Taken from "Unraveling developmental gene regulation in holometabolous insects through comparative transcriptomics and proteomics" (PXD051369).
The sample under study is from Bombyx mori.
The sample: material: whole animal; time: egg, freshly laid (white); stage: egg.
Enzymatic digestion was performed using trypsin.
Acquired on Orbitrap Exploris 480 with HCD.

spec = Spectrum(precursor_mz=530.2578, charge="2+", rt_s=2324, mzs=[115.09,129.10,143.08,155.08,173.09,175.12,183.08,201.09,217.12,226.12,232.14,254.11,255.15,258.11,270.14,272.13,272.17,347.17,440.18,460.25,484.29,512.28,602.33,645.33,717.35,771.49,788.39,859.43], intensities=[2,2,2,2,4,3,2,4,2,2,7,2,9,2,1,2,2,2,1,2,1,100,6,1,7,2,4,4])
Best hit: EAAADAALDGR
Est. probability: 99%
Next best: none found
Elemental formula: C42H70N14O18
Matched intensity: 30%
Backbone bonds with an ion: 8 of 10
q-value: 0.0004
Measured neutral mass: 1058.501 Da
Peak identities: 173.09 a2; 175.12 y1; 183.08 b2-H2O; 201.09 b2; 232.14 y2; 254.11 b3-H2O; 258.11 AAD internal; 272.13 b3; 347.17 y3; 440.18 b5-H2O; 460.25 y4; 602.33 y6; 717.35 y7; 788.39 y8; 859.43 y9